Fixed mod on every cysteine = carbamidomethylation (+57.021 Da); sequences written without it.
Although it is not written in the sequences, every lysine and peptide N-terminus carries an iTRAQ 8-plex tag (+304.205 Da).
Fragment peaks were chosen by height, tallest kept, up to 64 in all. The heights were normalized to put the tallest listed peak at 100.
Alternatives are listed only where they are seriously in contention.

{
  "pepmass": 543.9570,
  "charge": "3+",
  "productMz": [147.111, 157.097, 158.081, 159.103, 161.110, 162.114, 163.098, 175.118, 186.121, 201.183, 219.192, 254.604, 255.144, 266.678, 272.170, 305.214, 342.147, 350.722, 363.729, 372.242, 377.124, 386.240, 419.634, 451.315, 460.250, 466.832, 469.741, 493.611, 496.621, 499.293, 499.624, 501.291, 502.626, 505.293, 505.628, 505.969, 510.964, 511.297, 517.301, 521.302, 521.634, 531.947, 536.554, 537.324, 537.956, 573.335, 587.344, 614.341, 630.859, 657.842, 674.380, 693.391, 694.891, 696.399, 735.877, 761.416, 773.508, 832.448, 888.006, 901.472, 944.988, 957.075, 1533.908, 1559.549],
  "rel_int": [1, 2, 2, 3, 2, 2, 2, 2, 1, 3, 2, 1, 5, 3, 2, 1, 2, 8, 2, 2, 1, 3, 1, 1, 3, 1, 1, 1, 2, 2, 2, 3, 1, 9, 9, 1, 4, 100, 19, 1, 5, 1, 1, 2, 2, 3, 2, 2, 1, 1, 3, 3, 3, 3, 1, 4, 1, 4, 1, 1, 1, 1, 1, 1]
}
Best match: ARVS(+79.97)ASTLTSPR
Confidence in the match: confident
Other contenders: none found
Monoisotopic mass: 1628.8554 Da
Intensity explained: 57%
Bonds covered: 8 of 11
Peak identities:
175.118 y1
255.144 y2-NH3
266.678 b2 2+
272.170 y2
305.214 intact tag
350.722 b4-H3PO4 2+
386.240 b5-H3PO4 2+
460.250 y4
469.741 b6-H2O 2+
511.297 p-H3PO4 3+
537.956 p-H2O 3+
573.335 y5
587.344 b9-H3PO4 2+
630.859 b10-H3PO4 2+
674.380 y6
761.416 y7
832.448 y8
901.472 y9-H3PO4

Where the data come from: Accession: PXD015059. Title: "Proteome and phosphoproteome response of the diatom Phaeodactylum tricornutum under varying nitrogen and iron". The biological material was derived from Phaeodactylum tricornutum. Experimental condition: material: cells; fraction: fraction 4. Measurements were performed with LTQ Orbitrap Velos as the instrument.